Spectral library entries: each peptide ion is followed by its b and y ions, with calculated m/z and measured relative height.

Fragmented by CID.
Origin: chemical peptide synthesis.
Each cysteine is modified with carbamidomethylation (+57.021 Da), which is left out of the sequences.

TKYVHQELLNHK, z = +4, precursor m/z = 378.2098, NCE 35
142.5895 1 y2 2+
147.1128 4 y1
171.1044 1 y4 3+
197.1103 2 b3 2+
199.6110 3 y3 2+
230.1499 9 b2
251.8133 9 y6 3+
253.1379 3 b6 3+
256.1530 6 y4 2+
284.1717 8 y2
294.4995 3 y7 3+
312.6950 13 y5 2+
315.1739 15 b5 2+
333.8468 3 b8 3+
340.1858 13 y8 3+
371.5415 13 b9 3+
393.2133 3 b3
398.2146 36 y3
409.5558 5 b10 3+
427.5630 100 y10 3+
441.2456 11 y7 2+
443.7245 59 b7 2+
455.2421 23 b11 3+
470.2614 16 y11 3+
492.2816 13 b4
500.2665 69 b8 2+
509.7751 32 y8 2+
511.2987 32 y4
556.8086 10 b9 2+
559.3093 5 y9 2+
613.8300 7 b10 2+
624.3828 3 y5
629.3406 3 b5
640.8409 2 y10 2+
753.4254 2 y6

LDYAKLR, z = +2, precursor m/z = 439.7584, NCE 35
175.1190 5 y1
229.1183 13 b2
288.2030 12 y2
325.7029 100 y5 2+
383.2163 39 y6 2+
392.1816 8 b3
416.2980 27 y3
463.2187 4 b4
487.3351 36 y4
591.3137 1 b5
650.3984 48 y5
704.3978 3 b6
765.4254 13 y6

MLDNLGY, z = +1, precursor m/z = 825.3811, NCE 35
352.1867 2 y3
360.1588 4 b3
466.2296 5 y4
474.2017 18 b4
581.2566 8 y5
587.2858 100 b5
644.3073 51 b6
694.3406 2 y6

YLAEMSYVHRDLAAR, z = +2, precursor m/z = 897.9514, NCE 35
277.1547 3 b2
317.1932 2 y3
348.1918 3 b3
419.7357 2 y7 2+
430.2773 76 y4
469.2700 1 y8 2+
477.2344 3 b4
545.3042 18 y5
550.8016 5 y9 2+
594.3176 3 y10 2+
608.2748 3 b5
625.8030 2 b10 2+
659.8379 33 y11 2+
683.3165 10 b11 2+
695.3069 3 b6
701.4053 1 y6
724.3592 5 y12 2+
739.8585 9 b12 2+
759.8777 13 y13 2+
775.3770 17 b13 2+
810.8956 8 b14 2+
816.4197 7 y14 2+
838.4642 7 y7
858.3702 9 b7
937.5327 3 y8
957.4387 3 b8
1094.4976 8 b9
1100.5959 2 y9
1187.6279 3 y10
1250.5986 11 b10
1318.6685 1 y11
1365.6256 100 b11
1478.7097 4 b12
1549.7468 2 b13
1620.7839 21 b14

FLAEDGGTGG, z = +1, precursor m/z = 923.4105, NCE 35
332.1969 8 b3
348.1514 3 y5
461.2395 8 b4
463.1783 25 y6
576.2664 60 b5
592.2209 28 y7
633.2878 15 b6
663.2580 67 y8
690.3093 31 b7
776.3421 6 y9
791.3570 100 b8
848.3785 39 b9

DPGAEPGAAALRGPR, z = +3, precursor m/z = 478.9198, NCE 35
213.0870 8 b2
270.1085 11 b3
329.1932 2 y3
335.2114 1 y6 2+
341.1456 18 b4
370.7299 2 y7 2+
406.2485 1 y8 2+
434.7592 8 y9 2+
470.1881 29 b5
483.2856 32 y10 2+
547.8069 96 y11 2+
553.7831 3 b12 2+
582.2938 1 b13 2+
583.3254 31 y12 2+
611.8362 100 y13 2+
660.3625 2 y14 2+
669.4155 2 y6

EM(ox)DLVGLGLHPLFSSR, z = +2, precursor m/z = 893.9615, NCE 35
349.1830 7 y3
392.1122 4 b3
496.2514 9 y4
505.1963 4 b4
541.2710 2 b10 2+
592.3328 11 y11 2+
604.2647 7 b5
609.3355 2 y5
641.8669 5 y12 2+
661.2861 2 b6
698.4090 23 y13 2+
706.3882 100 y6
755.9225 12 y14 2+
774.3702 7 b7
829.4402 7 y15 2+
831.3917 5 b8
843.4471 60 y7
944.4758 7 b9
956.5312 12 y8
1013.5527 67 y9
1081.5347 44 b10
1126.6367 14 y10
1183.6582 72 y11
1282.7267 12 y12
1291.6715 5 b12
1395.8107 4 y13
1438.7399 7 b13